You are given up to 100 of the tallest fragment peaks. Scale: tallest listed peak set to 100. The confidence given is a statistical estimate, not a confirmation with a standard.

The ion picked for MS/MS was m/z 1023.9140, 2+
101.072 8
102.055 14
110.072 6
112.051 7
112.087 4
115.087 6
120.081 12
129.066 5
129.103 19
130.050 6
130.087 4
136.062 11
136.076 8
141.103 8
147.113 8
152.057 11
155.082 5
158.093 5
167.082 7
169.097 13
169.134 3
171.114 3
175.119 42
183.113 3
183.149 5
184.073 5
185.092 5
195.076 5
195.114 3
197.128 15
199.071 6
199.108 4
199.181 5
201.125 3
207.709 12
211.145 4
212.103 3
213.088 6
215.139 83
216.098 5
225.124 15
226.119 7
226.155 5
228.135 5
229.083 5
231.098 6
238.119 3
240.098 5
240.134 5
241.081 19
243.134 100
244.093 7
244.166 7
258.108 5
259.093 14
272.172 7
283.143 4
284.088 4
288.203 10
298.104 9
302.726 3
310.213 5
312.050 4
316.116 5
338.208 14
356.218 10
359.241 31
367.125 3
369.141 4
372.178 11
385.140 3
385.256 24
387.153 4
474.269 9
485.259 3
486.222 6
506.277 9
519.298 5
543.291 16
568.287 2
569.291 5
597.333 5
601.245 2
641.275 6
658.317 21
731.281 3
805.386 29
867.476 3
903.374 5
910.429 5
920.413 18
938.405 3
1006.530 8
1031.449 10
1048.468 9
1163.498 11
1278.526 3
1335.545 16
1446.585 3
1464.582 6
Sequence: ELLEEGDDQDFDS[Phospho]DALR [confident]
Mods: phosphorylation on S13
Molecular formula: C81H124N21O39P
Theoretical neutral mass: 2045.8103 Da
Precursor mass error: +1.5 ppm
Share of listed intensity explained: 60%
Protein match: Pre-rRNA processing protein Esf1 (NCU04485, Q7RYC2)
Protein's organism: Neurospora crassa
Observed mass: 2045.813 Da
Fragment annotation:
175.119: y(1)+
288.203: y(2)+
359.241: y(3)+
474.269: y(4)+
641.275: y(5)+
903.374: y(7)+
243.134: b(2)+
356.218: b(3)+
485.259: b(4)+
158.093: y(1)-NH3+
543.291: y(5)-H3PO4+
658.317: y(6)-H3PO4+
805.386: y(7)-H3PO4+
920.413: y(8)-H3PO4+
1048.468: y(9)-H3PO4+
1163.498: y(10)-H3PO4+
1278.526: y(11)-H3PO4+
1335.545: y(12)-H3PO4+
1464.582: y(13)-H3PO4+
225.124: b(2)-H2O+
338.208: b(3)-H2O+
102.055: a(1)+
215.139: a(2)+
216.098: int. DQ-CO
231.098: int. EE-CO
241.081: int. EE-H2O
244.093: int. DQ
259.093: int. EE
298.104: int. EEG-H2O
316.116: int. EEG
372.178: int. LEE
101.072: immonium Q
112.087: immonium R-NH3
120.081: immonium F

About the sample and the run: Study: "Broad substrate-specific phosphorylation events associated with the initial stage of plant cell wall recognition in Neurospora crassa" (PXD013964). Sample: Neurospora crassa. The digest was prepared with trypsin. The measurements were made on Q Exactive.